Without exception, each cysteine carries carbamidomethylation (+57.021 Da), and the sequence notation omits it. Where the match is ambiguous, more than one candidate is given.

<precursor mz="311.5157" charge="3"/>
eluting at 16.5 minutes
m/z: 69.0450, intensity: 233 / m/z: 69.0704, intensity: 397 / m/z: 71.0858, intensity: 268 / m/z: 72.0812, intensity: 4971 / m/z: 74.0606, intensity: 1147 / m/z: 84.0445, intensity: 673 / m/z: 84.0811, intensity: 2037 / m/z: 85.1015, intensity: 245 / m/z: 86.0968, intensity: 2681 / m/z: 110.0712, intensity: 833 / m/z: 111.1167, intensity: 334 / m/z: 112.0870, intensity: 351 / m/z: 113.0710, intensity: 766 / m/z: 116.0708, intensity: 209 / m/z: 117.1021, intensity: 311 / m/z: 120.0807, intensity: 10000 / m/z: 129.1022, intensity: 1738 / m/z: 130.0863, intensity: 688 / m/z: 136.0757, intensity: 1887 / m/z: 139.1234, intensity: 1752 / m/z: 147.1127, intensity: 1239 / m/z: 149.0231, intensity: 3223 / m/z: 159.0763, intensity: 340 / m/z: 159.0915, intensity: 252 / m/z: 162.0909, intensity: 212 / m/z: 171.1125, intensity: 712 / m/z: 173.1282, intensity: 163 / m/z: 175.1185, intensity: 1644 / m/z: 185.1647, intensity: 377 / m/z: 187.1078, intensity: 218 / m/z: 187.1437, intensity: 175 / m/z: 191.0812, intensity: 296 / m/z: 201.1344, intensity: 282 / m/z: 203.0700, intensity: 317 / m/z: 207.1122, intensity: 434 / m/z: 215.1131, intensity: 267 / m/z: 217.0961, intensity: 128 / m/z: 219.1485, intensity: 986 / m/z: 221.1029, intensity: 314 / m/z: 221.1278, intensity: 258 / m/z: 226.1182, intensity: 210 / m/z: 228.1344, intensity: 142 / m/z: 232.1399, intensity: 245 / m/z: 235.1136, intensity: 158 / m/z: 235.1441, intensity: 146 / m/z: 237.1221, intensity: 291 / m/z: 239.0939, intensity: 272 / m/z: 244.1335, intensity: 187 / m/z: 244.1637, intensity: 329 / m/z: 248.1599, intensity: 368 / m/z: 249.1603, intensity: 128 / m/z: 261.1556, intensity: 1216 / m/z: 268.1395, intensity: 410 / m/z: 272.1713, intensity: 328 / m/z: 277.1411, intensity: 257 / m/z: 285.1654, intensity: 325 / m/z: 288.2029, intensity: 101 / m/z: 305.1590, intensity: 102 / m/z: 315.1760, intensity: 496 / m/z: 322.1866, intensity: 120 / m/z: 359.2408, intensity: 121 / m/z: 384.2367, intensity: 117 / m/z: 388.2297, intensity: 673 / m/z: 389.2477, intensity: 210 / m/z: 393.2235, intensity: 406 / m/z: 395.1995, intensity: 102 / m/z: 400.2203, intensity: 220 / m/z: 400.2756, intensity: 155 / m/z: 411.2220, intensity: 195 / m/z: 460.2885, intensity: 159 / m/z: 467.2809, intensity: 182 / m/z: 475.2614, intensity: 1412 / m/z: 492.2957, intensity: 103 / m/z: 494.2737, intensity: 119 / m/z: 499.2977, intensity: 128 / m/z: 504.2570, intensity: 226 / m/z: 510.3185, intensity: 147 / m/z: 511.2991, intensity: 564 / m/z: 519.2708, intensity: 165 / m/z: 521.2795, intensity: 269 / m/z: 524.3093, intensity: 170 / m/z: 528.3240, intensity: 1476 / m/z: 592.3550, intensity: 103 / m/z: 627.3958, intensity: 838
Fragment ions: 147.1127: y1 +K, 74.0606: y1^2+, 244.1637: y2 +P, 528.3240: y4 +QR, 627.3958: y5 +V, 159.0763: b2 +GT, 129.1022: y1-H2O, 130.0863: y1-NH3, 511.2991: y4-NH3, 384.2367: internal VQR, 72.0812: imm. V, 84.0445: imm. Q-NH3, 84.0811: imm. K-NH3, 112.0870: imm. R-NH3, 120.0807: imm. F
Best match: GTFVQRPK
Estimated confidence: fairly confident
Mods: none; Calculated mass: 931.5240 Da; Error: +1.4 ppm; Cleavages seen: 5 of 7; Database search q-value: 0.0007; Protein's organism: Schistosoma mansoni; Measured neutral mass: 931.525 Da

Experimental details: The sample derives from Schistosoma mansoni. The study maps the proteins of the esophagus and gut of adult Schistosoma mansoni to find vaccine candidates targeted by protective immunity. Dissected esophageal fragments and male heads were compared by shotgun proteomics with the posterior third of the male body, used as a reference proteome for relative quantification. The sample: material: male head; time: adult, 45 days after mouse infection; sex: male. Enzyme used for proteolysis: trypsin.